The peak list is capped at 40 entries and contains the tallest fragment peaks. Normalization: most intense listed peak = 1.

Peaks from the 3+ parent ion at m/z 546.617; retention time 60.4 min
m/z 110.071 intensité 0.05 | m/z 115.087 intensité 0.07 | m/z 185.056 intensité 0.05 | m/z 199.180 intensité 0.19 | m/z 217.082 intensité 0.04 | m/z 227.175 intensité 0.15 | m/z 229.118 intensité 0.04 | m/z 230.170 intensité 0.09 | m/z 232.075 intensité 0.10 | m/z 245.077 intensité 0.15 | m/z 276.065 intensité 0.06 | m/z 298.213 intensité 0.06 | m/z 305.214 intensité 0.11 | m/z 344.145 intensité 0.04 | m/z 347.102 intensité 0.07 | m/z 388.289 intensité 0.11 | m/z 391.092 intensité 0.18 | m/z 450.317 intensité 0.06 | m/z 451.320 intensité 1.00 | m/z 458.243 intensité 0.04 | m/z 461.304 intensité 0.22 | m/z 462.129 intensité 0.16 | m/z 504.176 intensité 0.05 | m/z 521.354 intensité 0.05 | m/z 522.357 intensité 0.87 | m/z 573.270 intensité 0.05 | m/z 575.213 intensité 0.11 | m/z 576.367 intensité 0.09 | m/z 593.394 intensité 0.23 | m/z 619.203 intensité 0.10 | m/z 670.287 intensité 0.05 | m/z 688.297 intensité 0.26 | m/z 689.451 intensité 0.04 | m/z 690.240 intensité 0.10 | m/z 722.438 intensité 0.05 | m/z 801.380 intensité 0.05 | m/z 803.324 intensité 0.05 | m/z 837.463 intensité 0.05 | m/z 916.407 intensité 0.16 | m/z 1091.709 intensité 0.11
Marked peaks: 199.180 (a2+); 217.082 (int DE-CO); 227.175 (b2+); 229.118 (int DL); 232.075 (int AC(cam)); 245.077 (int DE); 276.065 (int C(cam)D); 298.213 (b3+); 305.214 (intact tag); 344.145 (int DDL); 347.102 (int AC(cam)D); 391.092 (int C(cam)DD); 451.320 (y1+); 458.243 (b4+); 462.129 (int AC(cam)DD); 504.176 (int C(cam)DDL); 522.357 (y2+); 573.270 (b5+); 576.367 (y3-NH3+); 593.394 (y3+); 670.287 (b6-H2O+); 688.297 (b6+); 722.438 (y4+); 801.380 (b7+); 837.463 (y5+); 916.407 (b8+)
Sequences that fit:
1. ILAC(cam)DDLDEAAK(tmtpro) 99%
Mods: carbamidomethylation on C4 and a TMTpro tag on K12
Molecular formula: C63[13C]7H117N15[15N]2O25S
Theoretical neutral mass: 1636.8303 Da
Intensity explained: 78%
Backbone bonds with an ion: 10 of 11
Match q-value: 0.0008
Source protein: Succinate--CoA ligase [ADP-forming] subunit beta, mitochondrial (Sucla2, A0A8I6A1U8)
Position in protein: 415-426
Order not shown by the fragments: none

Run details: Taxonomy: Rattus norvegicus. Experimental condition: material: hippocampus; time: young adult (8 weeks old at start); tmt mix: ethanol gavage and water gavage rats; fraction: 9. enzyme=trypsin. For these measurements the instrument was Q Exactive HF.